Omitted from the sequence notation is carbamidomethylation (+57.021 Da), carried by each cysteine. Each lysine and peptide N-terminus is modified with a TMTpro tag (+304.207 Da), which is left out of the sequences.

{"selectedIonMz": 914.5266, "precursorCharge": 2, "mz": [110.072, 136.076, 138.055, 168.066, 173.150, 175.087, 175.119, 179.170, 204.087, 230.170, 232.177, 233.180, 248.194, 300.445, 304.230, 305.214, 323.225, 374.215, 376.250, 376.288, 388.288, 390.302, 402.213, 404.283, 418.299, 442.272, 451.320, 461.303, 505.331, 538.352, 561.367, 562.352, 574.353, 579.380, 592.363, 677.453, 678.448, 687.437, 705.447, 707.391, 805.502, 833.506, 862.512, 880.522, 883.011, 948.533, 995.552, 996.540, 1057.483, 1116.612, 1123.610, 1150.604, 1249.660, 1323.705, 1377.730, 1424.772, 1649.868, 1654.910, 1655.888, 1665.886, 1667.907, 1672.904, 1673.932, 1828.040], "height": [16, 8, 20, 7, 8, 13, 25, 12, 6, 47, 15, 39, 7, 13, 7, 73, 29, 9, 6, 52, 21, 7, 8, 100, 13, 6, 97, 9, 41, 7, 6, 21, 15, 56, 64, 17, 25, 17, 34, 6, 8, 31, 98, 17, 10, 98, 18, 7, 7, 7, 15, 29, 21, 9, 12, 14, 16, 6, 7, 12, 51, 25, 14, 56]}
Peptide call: VTSIQDW(ox)VQK
Confidence: good, 90%
Modified residues: oxidation on W7; Calculated monoisotopic mass: 1827.0387 Da; Precursor mass error: -0.1 ppm; Intensity explained: 64%; Cleavages seen: 9 of 9; Organism: Homo sapiens; Neutral mass: 1827.039 Da
Peak identities: 451.320 y1; 579.380 y2; 678.448 y3; 880.522 y4; 995.552 y5; 1123.610 y6; 1424.772 y9; 404.283 b1; 505.331 b2; 592.363 b3; 705.447 b4; 833.506 b5; 948.533 b6; 1150.604 b7; 1377.730 b9; 561.367 y2-H2O; 562.352 y2-NH3; 862.512 y4-H2O; 574.353 b3-H2O; 687.437 b4-H2O; 376.288 a1; 677.453 a4; 1828.040 prec; 305.214 intact tag

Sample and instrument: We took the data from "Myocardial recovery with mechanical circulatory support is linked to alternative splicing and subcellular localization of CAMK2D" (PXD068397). This sample is of Homo sapiens origin. The proteins underwent trypsin digestion. Spectrometer: Q Exactive HF-X. These are deconvoluted peaks, so an ion of higher charge, the precursor included, can appear at its 1+ m/z.